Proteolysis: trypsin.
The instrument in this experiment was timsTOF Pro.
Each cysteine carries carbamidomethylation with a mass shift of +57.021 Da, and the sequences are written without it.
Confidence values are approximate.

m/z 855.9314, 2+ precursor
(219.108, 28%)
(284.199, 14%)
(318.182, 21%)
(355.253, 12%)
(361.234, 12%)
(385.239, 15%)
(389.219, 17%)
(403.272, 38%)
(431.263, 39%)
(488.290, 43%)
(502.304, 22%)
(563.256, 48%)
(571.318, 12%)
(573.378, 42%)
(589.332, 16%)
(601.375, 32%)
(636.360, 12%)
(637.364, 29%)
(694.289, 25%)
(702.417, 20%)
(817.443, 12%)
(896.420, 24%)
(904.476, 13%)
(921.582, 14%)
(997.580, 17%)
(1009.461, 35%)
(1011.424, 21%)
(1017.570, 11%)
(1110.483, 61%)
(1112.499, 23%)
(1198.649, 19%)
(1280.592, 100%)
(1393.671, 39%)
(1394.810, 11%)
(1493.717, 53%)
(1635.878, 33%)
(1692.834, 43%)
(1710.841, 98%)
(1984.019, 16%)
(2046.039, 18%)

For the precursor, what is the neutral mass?
1709.848 Da, calculated as (m/z − 1.00728) × 2.

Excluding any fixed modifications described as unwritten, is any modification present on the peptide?
None to report.

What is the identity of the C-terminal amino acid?
Residue: arginine (R).

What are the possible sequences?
{"FAVLGLTDSLMQEMR": "99%"}

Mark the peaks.
563.256 -> y(4)+, 694.289 -> y(5)+, 1009.461 -> y(8)+, 1110.483 -> y(9)+, 1280.592 -> y(11)+, 1393.671 -> y(12)+, 318.182 -> b(3)+, 431.263 -> b(4)+, 488.290 -> b(5)+, 601.375 -> b(6)+, 702.417 -> b(7)+, 817.443 -> b(8)+, 904.476 -> b(9)+, 1017.570 -> b(10)+, 403.272 -> a(4)+, 573.378 -> a(6)+, 1710.841 -> p+

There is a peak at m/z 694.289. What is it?
m/z 694.289 = y(5)+; the last 5 residues (MQEMR), charge 1+.